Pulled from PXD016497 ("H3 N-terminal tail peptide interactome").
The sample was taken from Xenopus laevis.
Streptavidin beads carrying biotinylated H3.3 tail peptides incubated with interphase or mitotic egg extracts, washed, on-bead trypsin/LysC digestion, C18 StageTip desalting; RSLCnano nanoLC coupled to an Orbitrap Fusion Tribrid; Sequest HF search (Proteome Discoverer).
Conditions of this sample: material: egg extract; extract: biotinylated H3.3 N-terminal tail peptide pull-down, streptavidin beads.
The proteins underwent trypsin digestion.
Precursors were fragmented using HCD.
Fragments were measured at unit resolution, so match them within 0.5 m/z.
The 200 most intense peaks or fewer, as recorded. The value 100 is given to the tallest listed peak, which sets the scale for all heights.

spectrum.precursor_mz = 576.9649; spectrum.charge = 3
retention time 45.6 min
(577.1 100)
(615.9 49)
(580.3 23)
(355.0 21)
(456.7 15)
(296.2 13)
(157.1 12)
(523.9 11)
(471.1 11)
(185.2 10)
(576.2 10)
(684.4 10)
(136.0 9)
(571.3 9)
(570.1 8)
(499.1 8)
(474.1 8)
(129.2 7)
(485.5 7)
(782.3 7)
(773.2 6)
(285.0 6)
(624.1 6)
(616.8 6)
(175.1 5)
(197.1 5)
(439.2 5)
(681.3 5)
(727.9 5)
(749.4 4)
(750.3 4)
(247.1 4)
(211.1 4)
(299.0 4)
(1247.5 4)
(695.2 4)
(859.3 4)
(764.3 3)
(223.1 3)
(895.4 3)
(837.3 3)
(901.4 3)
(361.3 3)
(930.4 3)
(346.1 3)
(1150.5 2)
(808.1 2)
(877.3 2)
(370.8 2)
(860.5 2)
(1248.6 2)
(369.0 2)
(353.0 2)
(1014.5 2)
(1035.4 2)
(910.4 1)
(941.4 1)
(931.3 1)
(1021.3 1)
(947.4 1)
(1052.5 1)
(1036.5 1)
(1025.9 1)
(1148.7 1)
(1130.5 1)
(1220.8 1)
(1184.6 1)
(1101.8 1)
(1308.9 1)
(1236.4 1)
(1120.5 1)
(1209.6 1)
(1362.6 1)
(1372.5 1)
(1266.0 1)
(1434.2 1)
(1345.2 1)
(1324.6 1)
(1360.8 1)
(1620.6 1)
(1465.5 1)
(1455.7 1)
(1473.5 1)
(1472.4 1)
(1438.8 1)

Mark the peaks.
175.1 -> y1 +R | 296.2 -> y4++ +RYP | 439.2 -> y7++ +GID | 947.4 -> y8 +A | 474.1 -> y8++ | 523.9 -> y9++ +V | 580.3 -> y10++ +L | 615.9 -> y11++ +A | 684.4 -> y12++ +H | 456.7 -> y12+++ | 727.9 -> y13++ +S | 485.5 -> y13+++ | 499.1 -> b4 | 570.1 -> b5 +A | 782.3 -> b7 +LV | 910.4 -> b9 +AG | 157.1 -> y1-H2O | 859.3 -> y7-NH3 | 930.4 -> y8-NH3 | 764.3 -> b7-H2O | 247.1 -> a2 | 471.1 -> a4 | 136.0 -> imm(Y) | 860.5 -> y7-NH3 isotope | 931.3 -> y8-NH3 isotope

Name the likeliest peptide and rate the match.
[Gln->pyro-Glu]-QYSHALVAGIDRYPR
Probability: 0.99